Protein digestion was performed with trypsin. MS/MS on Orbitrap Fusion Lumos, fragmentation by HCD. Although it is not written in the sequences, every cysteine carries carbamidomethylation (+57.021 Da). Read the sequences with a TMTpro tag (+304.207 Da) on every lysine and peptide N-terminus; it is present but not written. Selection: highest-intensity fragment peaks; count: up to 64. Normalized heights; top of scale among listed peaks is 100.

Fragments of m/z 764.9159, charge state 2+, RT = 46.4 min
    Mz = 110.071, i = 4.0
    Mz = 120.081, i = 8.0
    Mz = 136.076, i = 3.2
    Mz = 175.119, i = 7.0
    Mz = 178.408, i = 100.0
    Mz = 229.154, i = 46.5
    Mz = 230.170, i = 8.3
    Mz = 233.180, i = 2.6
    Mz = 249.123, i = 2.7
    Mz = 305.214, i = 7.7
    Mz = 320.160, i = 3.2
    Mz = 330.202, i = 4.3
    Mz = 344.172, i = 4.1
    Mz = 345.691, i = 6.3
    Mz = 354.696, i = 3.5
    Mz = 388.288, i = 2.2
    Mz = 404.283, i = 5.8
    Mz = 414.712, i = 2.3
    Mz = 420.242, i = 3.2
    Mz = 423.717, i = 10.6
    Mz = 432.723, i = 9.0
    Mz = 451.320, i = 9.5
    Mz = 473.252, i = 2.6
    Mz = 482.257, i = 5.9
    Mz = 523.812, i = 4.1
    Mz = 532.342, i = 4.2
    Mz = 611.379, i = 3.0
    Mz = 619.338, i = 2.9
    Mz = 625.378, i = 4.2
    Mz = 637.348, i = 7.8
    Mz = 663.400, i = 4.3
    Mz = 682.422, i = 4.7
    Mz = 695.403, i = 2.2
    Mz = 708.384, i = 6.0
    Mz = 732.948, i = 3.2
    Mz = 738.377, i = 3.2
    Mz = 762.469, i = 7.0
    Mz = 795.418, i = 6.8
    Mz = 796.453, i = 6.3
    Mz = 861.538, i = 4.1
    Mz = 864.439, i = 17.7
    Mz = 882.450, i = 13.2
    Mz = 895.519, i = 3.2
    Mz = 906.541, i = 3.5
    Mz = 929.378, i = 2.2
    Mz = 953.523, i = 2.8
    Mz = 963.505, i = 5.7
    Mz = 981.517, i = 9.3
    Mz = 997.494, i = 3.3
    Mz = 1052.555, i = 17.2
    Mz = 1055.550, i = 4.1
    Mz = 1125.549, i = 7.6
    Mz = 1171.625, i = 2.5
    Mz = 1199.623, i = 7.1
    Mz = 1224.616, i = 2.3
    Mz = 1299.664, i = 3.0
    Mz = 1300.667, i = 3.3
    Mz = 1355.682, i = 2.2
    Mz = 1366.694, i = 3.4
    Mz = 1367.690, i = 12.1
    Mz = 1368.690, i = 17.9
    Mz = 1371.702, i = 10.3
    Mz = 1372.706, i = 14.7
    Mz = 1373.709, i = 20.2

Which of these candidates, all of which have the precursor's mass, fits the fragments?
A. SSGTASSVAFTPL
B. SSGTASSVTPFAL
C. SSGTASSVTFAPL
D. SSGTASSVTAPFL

Option A: SSGTASSVAFTPL. b and y ions matched: 10 for A, 5 for B, 7 for C and 5 for D.

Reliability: confident, 99%
Peak annotations: 229.154 y_2, 864.439 b_7-H2O, 1052.555 b_9, 882.450 b_7, 981.517 b_8, 120.081 Imm-F, 637.348 b_4, 305.214 cleaved tag, 1199.623 b_10, 795.418 b_6, 708.384 b_5, 963.505 b_8-H2O, 330.202 y_3, 1300.667 b_11, 320.160 int(AFT), 619.338 b_4-H2O, 953.523 a_8, 1171.625 a_10